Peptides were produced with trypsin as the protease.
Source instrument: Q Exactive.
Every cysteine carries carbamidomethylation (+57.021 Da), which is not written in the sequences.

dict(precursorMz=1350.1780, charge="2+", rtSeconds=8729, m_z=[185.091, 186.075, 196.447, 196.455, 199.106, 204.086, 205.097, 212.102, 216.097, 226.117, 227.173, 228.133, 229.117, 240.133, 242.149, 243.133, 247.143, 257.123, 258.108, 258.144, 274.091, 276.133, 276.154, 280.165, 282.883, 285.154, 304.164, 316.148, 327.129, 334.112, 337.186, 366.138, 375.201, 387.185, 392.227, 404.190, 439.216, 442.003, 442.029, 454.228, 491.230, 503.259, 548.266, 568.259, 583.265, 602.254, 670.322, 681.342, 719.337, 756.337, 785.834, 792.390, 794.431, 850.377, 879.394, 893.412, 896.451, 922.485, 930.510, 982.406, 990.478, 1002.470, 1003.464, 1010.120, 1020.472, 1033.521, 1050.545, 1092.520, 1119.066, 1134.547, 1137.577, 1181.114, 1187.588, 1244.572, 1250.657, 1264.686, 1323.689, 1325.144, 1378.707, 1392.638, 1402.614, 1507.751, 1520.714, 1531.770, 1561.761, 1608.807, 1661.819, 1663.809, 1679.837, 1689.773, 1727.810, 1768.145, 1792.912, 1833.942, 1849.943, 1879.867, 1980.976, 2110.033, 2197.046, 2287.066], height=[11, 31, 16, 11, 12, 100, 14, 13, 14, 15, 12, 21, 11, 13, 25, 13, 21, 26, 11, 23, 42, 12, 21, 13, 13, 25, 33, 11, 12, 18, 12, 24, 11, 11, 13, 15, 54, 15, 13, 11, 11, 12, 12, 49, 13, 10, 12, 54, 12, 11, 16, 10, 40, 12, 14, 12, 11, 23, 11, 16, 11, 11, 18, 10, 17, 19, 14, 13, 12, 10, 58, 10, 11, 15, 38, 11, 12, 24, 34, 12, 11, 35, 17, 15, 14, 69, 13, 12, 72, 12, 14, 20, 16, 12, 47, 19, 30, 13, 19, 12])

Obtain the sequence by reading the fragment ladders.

Precursor at m/z 1350.1780 and 2+, hence neutral mass 2698.341 Da.

y fragments, read from the C-terminus, starting with one water and one proton (19.018):
y2 276.154: +257.136 = a mass that would fit A + W, or E + K, or R + T
y3 439.216: +163.062 = Y
y4 568.259: +129.043 = E
y5 681.342: +113.083 = L/I
y6 794.431: +113.089 = L/I
y7 922.485: +128.054 = Q
y8 1050.545: +128.060 = Q
y9 1137.577: +87.032 = S
y10 1250.657: +113.080 = L/I
y11 1378.707: +128.050 = Q
y12 1507.751: +129.044 = E
y13 1608.807: +101.056 = T
y14 1679.837: +71.030 = A
y15 1792.912: +113.075 = L/I
y16 1849.943: +57.031 = G
y17 1980.976: +131.033 = M
y18 2110.033: +129.057 = E
y19 2197.046: +87.013 = S
Mass difference, last y ion to MH+: 502.30 = an open gap

The b series goes from the N-terminus, and its starting value is a proton (1.007):
b2 247.143: +246.136 = a mass that would fit F + V
b3 304.164: +57.021 = G
b4 375.201: +71.037 = A
b5 503.259: +128.058 = Q
b7 719.337: +216.078 = a mass that would fit D + T, or E + S
b8 850.377: +131.040 = M
b10 1020.472: +170.095 = a mass that would fit A + V, or G + L/I

Putting the steps together: [246.136]GAQSEMGLATEQLSQQLLEY[257.136]. This is not a full sequence. Mass does not tell L from I, so L stands for either.

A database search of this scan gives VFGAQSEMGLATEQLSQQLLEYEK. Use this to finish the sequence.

- VF: calculated 246.137, observed 246.136
- EK: calculated 257.138, observed 257.136
Calculated mass 2698.316 Da; observed 2698.341 Da.

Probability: 90%
Peak annotations: [(276.154, "y2"), (439.216, "y3"), (568.259, "y4"), (681.342, "y5"), (794.431, "y6"), (922.485, "y7"), (1050.545, "y8"), (1137.577, "y9"), (1250.657, "y10"), (1378.707, "y11"), (1507.751, "y12"), (1608.807, "y13"), (1679.837, "y14"), (1792.912, "y15"), (1849.943, "y16"), (1980.976, "y17"), (2110.033, "y18"), (2197.046, "y19"), (247.143, "b2"), (304.164, "b3"), (375.201, "b4"), (503.259, "b5"), (719.337, "b7"), (850.377, "b8"), (1020.472, "b10"), (258.144, "y2-H2O"), (1033.521, "y8-NH3"), (1661.819, "y14-H2O"), (1002.470, "b10-H2O"), (205.097, "FG internal"), (216.097, "QS internal"), (227.173, "LL internal"), (242.149, "QL internal"), (243.133, "LE internal"), (257.123, "QQ internal"), (258.108, "EQ internal"), (276.133, "FGA internal"), (404.190, "FGAQ internal")]